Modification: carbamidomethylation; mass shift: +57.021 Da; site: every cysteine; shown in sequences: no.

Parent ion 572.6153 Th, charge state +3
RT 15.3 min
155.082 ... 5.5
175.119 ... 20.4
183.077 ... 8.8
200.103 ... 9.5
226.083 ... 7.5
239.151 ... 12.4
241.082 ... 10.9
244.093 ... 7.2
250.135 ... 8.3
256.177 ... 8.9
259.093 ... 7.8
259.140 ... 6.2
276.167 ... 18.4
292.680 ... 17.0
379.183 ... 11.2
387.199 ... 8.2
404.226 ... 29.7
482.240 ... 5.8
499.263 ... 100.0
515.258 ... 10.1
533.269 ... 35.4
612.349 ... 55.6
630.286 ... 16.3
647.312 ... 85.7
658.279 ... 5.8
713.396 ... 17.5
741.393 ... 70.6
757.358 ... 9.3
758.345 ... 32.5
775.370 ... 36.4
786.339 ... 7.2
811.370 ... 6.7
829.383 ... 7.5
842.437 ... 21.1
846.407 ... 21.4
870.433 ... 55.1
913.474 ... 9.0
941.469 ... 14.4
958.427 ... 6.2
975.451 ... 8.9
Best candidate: VRQDLEEAQNEQTR
Estimated confidence: near certain, 99%
Next best: nothing close
Molecular formula: C68H114N24O28
Calculated monoisotopic mass: 1714.8234 Da
Share of listed intensity explained: 93%
Order not shown by the fragments: V1-R2, Q3-D4
Peak labels:
175.119 → y1
276.167 → y2
404.226 → y3
533.269 → y4
647.312 → y5
775.370 → y6
846.407 → y7
975.451 → y8
256.177 → b2
499.263 → b4
250.135 → b4²⁺
612.349 → b5
741.393 → b6
870.433 → b7
941.469 → b8
259.140 → y2-NH3
387.199 → y3-NH3
515.258 → y4-H2O
630.286 → y5-NH3
757.358 → y6-H2O
758.345 → y6-NH3
379.183 → y6-H2O²⁺
829.383 → y7-NH3
958.427 → y8-NH3
239.151 → b2-NH3
482.240 → b4-NH3
713.396 → a6
842.437 → a7
913.474 → a8
200.103 → internal AQ
241.082 → internal EE-H2O
244.093 → internal QD
259.093 → internal EE

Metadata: Sample details: run type: standard. Which fragmentation method? HCD. Source: synthetic peptides.